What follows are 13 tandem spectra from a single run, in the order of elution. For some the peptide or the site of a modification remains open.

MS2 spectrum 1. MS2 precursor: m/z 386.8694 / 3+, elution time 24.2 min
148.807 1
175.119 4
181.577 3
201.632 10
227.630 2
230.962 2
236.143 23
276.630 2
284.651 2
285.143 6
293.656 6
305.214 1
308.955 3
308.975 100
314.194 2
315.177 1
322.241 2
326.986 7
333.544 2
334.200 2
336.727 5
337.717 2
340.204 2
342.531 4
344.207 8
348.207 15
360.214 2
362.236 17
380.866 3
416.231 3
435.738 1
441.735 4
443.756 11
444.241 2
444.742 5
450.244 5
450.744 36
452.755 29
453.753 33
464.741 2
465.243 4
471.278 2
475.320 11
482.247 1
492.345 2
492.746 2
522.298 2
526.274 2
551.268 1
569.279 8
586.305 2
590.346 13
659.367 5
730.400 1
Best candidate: (tmtpro)-GLDS(ph)ARR [0.99]
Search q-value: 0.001
From protein: Coronin-1A (Coro1a, O89053)
Neutral mass: 1157.586 Da
Peak identities:
- 175.12: y1
- 201.63: y3²⁺
- 362.24: b1
- 475.32: b2
- 590.35: b3
- 492.75: b6²⁺
- 314.19: y2-NH3
- 471.28: y4-H3PO4
- 236.14: y4-H3PO4²⁺
- 586.31: y5-H3PO4
- 293.66: y5-H3PO4²⁺
- 659.37: b4-H3PO4
- 730.40: b5-H3PO4
- 443.76: b6-H3PO4²⁺
- 380.87: prec-H2O³⁺
- 305.21: intact tag

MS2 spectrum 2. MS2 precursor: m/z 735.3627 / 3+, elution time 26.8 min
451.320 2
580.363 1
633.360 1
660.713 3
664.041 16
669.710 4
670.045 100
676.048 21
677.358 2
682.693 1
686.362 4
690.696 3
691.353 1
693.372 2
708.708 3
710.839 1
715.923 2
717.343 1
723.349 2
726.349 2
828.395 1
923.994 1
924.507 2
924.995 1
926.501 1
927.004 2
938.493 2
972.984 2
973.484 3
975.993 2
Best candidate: (tmtpro)-S(ph)RSGS(ph)QGRTGSVEK(tmtpro) [0.15]; or (tmtpro)-SRS(ph)GS(ph)QGRTGSVEK(tmtpro) [0.10]; or (tmtpro)-S(ph)RS(ph)GSQGRTGSVEK(tmtpro) [0.10]; or (tmtpro)-S(ph)RSGSQGRTGS(ph)VEK(tmtpro) [0.05]; or none of these [0.60]
Same sequence; the site is what is uncertain.
Neutral mass: 2203.066 Da
Peak identities for the leading candidate:
- 451.32: y1
- 580.36: y2
- 633.36: y9²⁺
- 828.40: b13-H3PO4²⁺

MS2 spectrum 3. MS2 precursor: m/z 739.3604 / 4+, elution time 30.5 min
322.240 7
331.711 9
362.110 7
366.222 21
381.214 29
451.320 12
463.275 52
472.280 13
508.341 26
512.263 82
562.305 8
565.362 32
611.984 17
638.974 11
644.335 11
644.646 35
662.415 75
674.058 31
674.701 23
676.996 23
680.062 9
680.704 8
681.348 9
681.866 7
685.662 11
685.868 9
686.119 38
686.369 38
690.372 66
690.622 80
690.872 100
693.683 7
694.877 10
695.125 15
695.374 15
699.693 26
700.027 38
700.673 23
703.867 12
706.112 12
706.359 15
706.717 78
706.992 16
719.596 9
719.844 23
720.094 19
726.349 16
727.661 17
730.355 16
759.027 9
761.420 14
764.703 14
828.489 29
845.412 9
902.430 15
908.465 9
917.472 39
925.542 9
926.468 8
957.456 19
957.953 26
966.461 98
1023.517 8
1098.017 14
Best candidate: (tmtpro)-NRADHRS(ph)SPNVANQPPS(ph)PGGK(tmtpro) [0.55]; or (tmtpro)-NRADHRSS(ph)PNVANQPPS(ph)PGGK(tmtpro) [0.45]
Same sequence; the site is what is uncertain.
From protein: Afadin (Afdn, Q9QZQ1)
Neutral mass: 2953.412 Da
Peak identities for the leading candidate:
- 451.32: y1
- 508.34: y2
- 565.36: y3
- 662.42: y4
- 331.71: y4²⁺
- 926.47: y6
- 1023.52: y7
- 512.26: y7²⁺
- 761.42: b4
- 381.21: b4²⁺
- 845.41: b12²⁺
- 902.43: b13²⁺
- 966.46: b14²⁺
- 644.65: b14³⁺
- 677.00: b15³⁺
- 366.22: y5-H3PO4²⁺
- 828.49: y6-H3PO4
- 925.54: y7-H3PO4
- 463.28: y7-H3PO4²⁺
- 562.31: b7-H3PO4²⁺
- 917.47: b14-H3PO4²⁺
- 957.46: b14-H2O²⁺
- 957.95: b14-NH3²⁺
- 1098.02: b17-H3PO4²⁺
- 362.11: internal PPS(ph)

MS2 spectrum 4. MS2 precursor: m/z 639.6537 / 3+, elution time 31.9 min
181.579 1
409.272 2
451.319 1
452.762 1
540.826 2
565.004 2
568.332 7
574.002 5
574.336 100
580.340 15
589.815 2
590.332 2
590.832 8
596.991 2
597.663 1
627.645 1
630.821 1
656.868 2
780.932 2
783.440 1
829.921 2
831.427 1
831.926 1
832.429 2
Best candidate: (tmtpro)-S(ph)SLS(ph)RERGEK(tmtpro) [0.20]; or (tmtpro)-S(ph)S(ph)LSRERGEK(tmtpro) [0.20]; or (tmtpro)-SS(ph)LS(ph)RERGEK(tmtpro) [0.15]; or none of these [0.45]
Same sequence; the site is what is uncertain.
Neutral mass: 1915.939 Da
Peak identities for the leading candidate:
- 451.32: y1
- 452.76: y5-H2O²⁺
- 574.34: y7-H3PO4²⁺

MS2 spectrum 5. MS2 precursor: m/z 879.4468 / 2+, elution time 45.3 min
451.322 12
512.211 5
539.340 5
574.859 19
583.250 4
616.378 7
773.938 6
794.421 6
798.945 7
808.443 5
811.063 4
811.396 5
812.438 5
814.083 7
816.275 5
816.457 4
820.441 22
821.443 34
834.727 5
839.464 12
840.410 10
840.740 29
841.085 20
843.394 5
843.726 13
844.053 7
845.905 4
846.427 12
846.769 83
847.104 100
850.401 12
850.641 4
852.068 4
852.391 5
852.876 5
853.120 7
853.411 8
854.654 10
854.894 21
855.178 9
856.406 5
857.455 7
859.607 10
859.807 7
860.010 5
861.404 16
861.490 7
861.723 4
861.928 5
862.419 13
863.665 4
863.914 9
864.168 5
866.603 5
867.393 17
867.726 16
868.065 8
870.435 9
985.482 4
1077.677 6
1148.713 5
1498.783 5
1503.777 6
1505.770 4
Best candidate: (ac)-ASNNT(ph)ASIAQARK(tmtpro) [0.80]; or (ac)-AS(ph)NNTASIAQARK(tmtpro) [0.10]
Same sequence; the site is what is uncertain.
From protein: Guanine nucleotide-binding protein G(I)/G(S)/G(O) subunit gamma-2 (Gng2, P63213)
Neutral mass: 1756.879 Da
Peak identities for the leading candidate:
- 451.32: y1
- 1077.68: y7
- 539.34: y7²⁺
- 1148.71: y8
- 574.86: y8²⁺
- 616.38: y9-H3PO4²⁺
- 773.94: y12-H3PO4²⁺
- 512.21: b5-H3PO4
- 583.25: b6-H3PO4

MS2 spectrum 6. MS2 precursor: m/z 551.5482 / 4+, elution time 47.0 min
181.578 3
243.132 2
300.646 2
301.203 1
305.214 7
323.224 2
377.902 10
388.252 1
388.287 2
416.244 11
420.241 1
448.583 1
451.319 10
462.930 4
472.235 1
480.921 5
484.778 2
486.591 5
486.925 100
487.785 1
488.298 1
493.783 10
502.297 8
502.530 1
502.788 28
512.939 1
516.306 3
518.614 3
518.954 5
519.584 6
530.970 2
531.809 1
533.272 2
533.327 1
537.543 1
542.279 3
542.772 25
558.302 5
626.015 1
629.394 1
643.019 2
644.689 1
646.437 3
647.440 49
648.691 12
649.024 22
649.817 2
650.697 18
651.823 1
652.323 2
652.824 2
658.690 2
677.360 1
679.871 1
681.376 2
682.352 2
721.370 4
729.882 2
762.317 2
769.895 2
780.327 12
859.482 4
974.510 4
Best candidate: (tmtpro)-AAS(ph)LTEDRGRDPVK(tmtpro) [0.85]; or (tmtpro)-AASLT(ph)EDRGRDPVK(tmtpro) [0.15]
Same sequence; the site is what is uncertain.
From protein: Eukaryotic translation initiation factor 4 gamma 1 (Eif4g1, Q6NZJ6)
Neutral mass: 2202.164 Da
Peak identities for the leading candidate:
- 451.32: y1
- 647.44: y3
- 488.30: y6²⁺
- 377.90: y7³⁺
- 416.24: y8³⁺
- 519.58: b11³⁺
- 679.87: y9-NH3²⁺
- 516.31: b3-H3PO4
- 629.39: b4-H3PO4
- 859.48: b6-H3PO4
- 974.51: b7-H3PO4
- 729.88: b11-H3PO4²⁺
- 305.21: intact tag

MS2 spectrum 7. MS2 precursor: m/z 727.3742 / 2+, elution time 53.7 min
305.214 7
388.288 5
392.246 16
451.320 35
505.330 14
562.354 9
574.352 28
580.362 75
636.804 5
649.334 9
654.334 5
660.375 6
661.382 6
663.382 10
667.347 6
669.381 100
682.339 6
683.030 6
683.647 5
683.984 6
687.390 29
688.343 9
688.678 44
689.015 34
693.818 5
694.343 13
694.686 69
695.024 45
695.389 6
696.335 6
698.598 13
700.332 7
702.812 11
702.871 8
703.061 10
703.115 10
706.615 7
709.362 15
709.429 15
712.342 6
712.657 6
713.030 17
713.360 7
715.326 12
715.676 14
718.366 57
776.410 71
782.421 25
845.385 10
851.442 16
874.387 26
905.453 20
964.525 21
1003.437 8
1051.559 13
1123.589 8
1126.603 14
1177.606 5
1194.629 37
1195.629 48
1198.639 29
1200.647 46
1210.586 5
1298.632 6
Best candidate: (tmtpro)-SLS(ph)SDEK(tmtpro) [0.98]
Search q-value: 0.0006
From protein: Transcriptional regulator ATRX (Atrx, Q61687)
Neutral mass: 1452.734 Da
Peak identities:
- 451.32: y1
- 580.36: y2
- 695.39: y3
- 782.42: y4
- 392.25: b1
- 505.33: b2
- 874.39: b5
- 1003.44: b6
- 562.35: y2-H2O
- 851.44: y5-H3PO4
- 964.53: y6-H3PO4
- 574.35: b3-H3PO4
- 661.38: b4-H3PO4
- 776.41: b5-H3PO4
- 905.45: b6-H3PO4
- 718.37: prec-H2O²⁺
- 305.21: intact tag

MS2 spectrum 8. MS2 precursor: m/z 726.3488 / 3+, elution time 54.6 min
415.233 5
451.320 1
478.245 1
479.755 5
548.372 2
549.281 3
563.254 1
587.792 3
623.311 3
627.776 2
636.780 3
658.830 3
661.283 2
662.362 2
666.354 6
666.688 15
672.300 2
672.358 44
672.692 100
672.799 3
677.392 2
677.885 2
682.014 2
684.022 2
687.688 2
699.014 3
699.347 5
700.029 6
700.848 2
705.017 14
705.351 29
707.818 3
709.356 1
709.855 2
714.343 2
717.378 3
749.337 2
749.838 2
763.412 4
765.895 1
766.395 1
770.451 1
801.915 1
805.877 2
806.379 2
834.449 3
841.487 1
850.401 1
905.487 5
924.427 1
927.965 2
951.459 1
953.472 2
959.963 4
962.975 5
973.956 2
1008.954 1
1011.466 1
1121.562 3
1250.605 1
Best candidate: (tmtpro)-GRQGGS(ph)ESEAATLAM(ox)VGR [0.90]
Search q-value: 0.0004
From protein: Rho GTPase-activating protein 45 (Arhgap45, Q3TBD2)
Neutral mass: 2176.025 Da
Peak identities:
- 478.25: y4
- 549.28: y5
- 662.36: y6
- 763.41: y7
- 834.45: y8
- 905.49: y9
- 1121.56: y11
- 1250.61: y12
- 636.78: b9²⁺
- 672.30: b10²⁺
- 707.82: b11²⁺
- 850.40: b14²⁺
- 770.45: y8-CH4SO
- 841.49: y9-CH4SO
- 415.23: b6-H3PO4²⁺
- 479.76: b7-H3PO4²⁺
- 563.25: b8-H2O²⁺
- 587.79: b9-H3PO4²⁺
- 627.78: b9-H2O²⁺
- 623.31: b10-H3PO4²⁺
- 658.83: b11-H3PO4²⁺
- 709.36: b12-H3PO4²⁺
- 749.34: b12-H2O²⁺
- 765.90: b13-H3PO4²⁺
- 805.88: b13-H2O²⁺
- 705.02: prec-CH4SO³⁺
- 672.80: b10²⁺+i
- 705.35: prec-CH4SO³⁺+i
- 709.86: b12-H3PO4²⁺+i
- 749.84: b12-H2O²⁺+i
- 766.40: b13-H3PO4²⁺+i
- 806.38: b13-H2O²⁺+i

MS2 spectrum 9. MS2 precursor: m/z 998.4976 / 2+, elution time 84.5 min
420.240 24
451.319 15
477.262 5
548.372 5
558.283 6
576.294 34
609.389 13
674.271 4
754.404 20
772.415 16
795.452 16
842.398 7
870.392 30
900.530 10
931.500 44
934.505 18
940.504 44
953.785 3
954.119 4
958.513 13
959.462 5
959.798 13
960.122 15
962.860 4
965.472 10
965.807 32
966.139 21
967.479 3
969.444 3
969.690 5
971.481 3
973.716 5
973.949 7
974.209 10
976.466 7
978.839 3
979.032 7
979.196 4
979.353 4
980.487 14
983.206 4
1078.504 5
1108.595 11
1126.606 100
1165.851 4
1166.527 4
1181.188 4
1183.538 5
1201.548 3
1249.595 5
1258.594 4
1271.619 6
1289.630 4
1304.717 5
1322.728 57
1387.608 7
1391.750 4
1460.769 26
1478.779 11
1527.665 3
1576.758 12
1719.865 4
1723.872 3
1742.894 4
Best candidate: (tmtpro)-DSS(ph)PVPSFGEGTK(tmtpro) [0.95]
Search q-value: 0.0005
From protein: Family with sequence similarity 98, member C (Fam98c, E9PYD1)
Neutral mass: 1994.981 Da
Peak identities:
- 451.32: y1
- 609.39: y3
- 795.45: y5
- 1126.61: y8
- 1322.73: y10
- 1576.76: y12
- 420.24: b1
- 674.27: b3
- 870.39: b5
- 1201.55: b8
- 1387.61: b10
- 1108.60: y8-H2O
- 1304.72: y10-H2O
- 1391.75: y11-H3PO4
- 1478.78: y12-H3PO4
- 576.29: b3-H3PO4
- 772.42: b5-H3PO4
- 1183.54: b8-H2O
- 1289.63: b10-H3PO4
- 1527.67: b12-H2O
- 842.40: a5

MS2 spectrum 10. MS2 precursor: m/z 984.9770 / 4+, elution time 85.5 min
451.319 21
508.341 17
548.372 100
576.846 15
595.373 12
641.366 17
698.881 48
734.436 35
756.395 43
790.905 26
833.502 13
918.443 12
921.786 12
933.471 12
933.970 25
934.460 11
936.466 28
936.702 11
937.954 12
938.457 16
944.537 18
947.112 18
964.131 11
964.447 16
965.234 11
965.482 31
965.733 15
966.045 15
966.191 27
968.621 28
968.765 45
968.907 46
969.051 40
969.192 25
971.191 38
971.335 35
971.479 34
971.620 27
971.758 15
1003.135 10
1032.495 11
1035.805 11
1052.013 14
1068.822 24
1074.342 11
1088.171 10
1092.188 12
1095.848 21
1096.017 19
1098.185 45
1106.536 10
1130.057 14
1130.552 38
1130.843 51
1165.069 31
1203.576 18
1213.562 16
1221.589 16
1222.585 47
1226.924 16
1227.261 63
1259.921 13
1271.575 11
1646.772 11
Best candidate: (tmtpro)-K(tmtpro)SGAAEEDDS(ph)GVEVYYREGEDEVGEPK(tmtpro) [0.90]
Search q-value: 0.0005
From protein: Protein RRP5 homolog (Pdcd11, Q6NS46)
Neutral mass: 3935.879 Da
Peak identities:
- 451.32: y1
- 548.37: y2
- 734.44: y4
- 833.50: y5
- 937.95: y13²⁺
- 1052.01: y15²⁺
- 1130.06: y17²⁺
- 1213.56: y18²⁺
- 576.85: b6²⁺
- 641.37: b7²⁺
- 698.88: b8²⁺
- 756.40: b9²⁺
- 944.54: y6-H2O
- 790.91: b10-H3PO4²⁺
- 933.47: b13-H3PO4²⁺
- 933.97: b13-H3PO4²⁺+i
- 938.46: y13²⁺+i

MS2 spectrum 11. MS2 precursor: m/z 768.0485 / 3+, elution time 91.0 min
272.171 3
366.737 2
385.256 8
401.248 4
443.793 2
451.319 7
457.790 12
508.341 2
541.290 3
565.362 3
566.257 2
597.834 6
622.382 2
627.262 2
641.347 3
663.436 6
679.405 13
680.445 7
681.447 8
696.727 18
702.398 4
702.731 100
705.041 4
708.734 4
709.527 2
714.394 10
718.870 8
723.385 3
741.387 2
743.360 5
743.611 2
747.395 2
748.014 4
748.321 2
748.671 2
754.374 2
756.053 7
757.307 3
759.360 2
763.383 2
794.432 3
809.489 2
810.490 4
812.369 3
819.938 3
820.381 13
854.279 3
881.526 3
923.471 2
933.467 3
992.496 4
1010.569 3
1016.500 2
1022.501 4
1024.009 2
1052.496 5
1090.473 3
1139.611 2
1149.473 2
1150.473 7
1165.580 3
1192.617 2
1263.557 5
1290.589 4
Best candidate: (tmtpro)-GRTLS(ph)IS(ph)LSEDGGGGK(tmtpro) [0.80]; or (tmtpro)-GRTLS(ph)ISLS(ph)EDGGGGK(tmtpro) [0.15]
Same sequence; the site is what is uncertain.
From protein: Protein ITPRID2 (Itprid2, Q922B9)
Neutral mass: 2301.124 Da
Peak identities for the leading candidate:
- 451.32: y1
- 508.34: y2
- 565.36: y3
- 622.38: y4
- 679.41: y5
- 794.43: y6
- 923.47: y7
- 1290.59: y10
- 366.74: b4²⁺
- 812.37: b11²⁺
- 992.50: y8-H2O
- 1192.62: y10-H3PO4
- 401.25: b5-H3PO4²⁺
- 457.79: b6-H3PO4²⁺
- 541.29: b7-H3PO4²⁺
- 597.83: b8-H3PO4²⁺
- 641.35: b9-H3PO4²⁺
- 763.38: b11-H3PO4²⁺

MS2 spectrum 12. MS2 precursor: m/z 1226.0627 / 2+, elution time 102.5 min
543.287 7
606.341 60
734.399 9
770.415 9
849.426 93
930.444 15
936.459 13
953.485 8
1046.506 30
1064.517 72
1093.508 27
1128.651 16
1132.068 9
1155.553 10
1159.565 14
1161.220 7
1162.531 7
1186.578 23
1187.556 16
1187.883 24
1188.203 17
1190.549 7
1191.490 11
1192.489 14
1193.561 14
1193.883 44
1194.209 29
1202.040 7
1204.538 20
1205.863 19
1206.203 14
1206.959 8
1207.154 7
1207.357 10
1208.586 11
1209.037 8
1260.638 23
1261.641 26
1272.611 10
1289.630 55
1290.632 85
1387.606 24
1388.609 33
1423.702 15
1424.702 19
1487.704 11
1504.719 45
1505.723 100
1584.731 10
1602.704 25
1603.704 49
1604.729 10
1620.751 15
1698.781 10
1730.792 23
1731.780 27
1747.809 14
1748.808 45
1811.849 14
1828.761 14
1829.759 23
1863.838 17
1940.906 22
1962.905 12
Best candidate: (tmtpro)-SVDQDSQPVYC(cam)NLES(ph)LGR [0.99]
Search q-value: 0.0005
From protein: Leucine-rich repeat-containing protein 25 (Lrrc25, Q8K1T1)
Neutral mass: 2450.111 Da
Peak identities:
- 1191.49: y9
- 1387.61: y11
- 1602.70: y13
- 606.34: b3
- 734.40: b4
- 849.43: b5
- 936.46: b6
- 1064.52: b7
- 1260.64: b9
- 1423.70: b10
- 543.29: y5-H3PO4
- 770.42: y7-H3PO4
- 930.44: y8-H3PO4
- 1093.51: y9-H3PO4
- 1289.63: y11-H3PO4
- 1504.72: y13-H3PO4
- 1747.81: y15-H3PO4
- 1828.76: y15-NH3
- 1046.51: b7-H2O
- 1192.49: y9+i
- 1261.64: b9+i
- 1290.63: y11-H3PO4+i
- 1388.61: y11+i
- 1424.70: b10+i
- 1603.70: y13+i
- 1829.76: y15-NH3+i

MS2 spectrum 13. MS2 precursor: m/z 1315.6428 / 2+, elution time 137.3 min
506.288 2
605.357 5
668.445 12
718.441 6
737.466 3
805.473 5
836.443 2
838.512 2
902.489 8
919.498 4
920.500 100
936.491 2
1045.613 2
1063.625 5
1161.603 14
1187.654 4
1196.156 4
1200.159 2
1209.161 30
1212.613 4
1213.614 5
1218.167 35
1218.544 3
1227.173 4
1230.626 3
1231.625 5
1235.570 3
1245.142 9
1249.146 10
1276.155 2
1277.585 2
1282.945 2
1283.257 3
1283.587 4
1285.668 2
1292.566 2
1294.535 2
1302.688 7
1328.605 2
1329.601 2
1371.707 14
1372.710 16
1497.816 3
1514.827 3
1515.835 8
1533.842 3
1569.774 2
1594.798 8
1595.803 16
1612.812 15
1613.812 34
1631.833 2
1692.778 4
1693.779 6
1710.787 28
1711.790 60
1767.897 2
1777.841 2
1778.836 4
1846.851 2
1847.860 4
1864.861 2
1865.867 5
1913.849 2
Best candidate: (tmtpro)-NSVLSDPGLDS(ph)PQTS(ph)PVILAR [0.95]; or (tmtpro)-NSVLSDPGLDS(ph)PQT(ph)SPVILAR [0.05]
Same sequence; the site is what is uncertain.
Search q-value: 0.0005
From protein: Rho guanine nucleotide exchange factor 11 (Arhgef11, Q68FM7)
Neutral mass: 2629.271 Da
Peak identities for the leading candidate:
- 668.45: y6
- 936.49: y8
- 1161.60: y10
- 1328.61: y11
- 1710.79: y15
- 506.29: b2
- 605.36: b3
- 718.44: b4
- 805.47: b5
- 920.50: b6
- 1187.65: b9
- 1302.69: b10
- 737.47: y7-H3PO4
- 838.51: y8-H3PO4
- 1063.63: y10-H3PO4
- 1230.63: y11-H3PO4
- 1612.81: y15-H3PO4
- 1692.78: y15-H2O
- 902.49: b6-H2O
- 1285.67: b10-NH3
- 1371.71: b11-H3PO4
- 1777.84: b14-H2O
- 1864.86: b15-H3PO4
- 1231.63: y11-H3PO4+i
- 1329.60: y11+i
- 1372.71: b11-H3PO4+i
- 1693.78: y15-H2O+i
- 1778.84: b14-H2O+i
- 1865.87: b15-H3PO4+i

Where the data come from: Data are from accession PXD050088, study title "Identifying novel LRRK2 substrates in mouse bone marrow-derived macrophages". The sample comes from Mus musculus. Sample details: material: bone marrow-derived macrophages. The proteins had been digested by trypsin. Instrument: Orbitrap Eclipse, CID.